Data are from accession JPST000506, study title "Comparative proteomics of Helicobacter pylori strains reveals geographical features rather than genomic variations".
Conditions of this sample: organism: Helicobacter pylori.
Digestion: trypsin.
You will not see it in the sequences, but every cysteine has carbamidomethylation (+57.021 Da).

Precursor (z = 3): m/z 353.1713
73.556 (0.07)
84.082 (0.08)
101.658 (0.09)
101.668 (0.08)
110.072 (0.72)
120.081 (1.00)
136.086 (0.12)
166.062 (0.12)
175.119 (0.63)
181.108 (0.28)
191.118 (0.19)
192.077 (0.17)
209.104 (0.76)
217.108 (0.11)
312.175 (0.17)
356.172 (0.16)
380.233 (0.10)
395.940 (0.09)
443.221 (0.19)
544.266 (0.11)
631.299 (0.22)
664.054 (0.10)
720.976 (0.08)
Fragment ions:
110.072 → immonium H
120.081 → immonium F
175.119 → y1
181.108 → a2
209.104 → b2
312.175 → y2
356.172 → b3
443.221 → y3
544.266 → y4
631.299 → y5
Assignment: AHFASTMHR
ID confidence: confident
Mods: none; Calculated mass: 1056.4923 Da; Error: -0.2 ppm; Matched intensity: 75%; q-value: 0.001; Residues the ladder does not order: A1-H2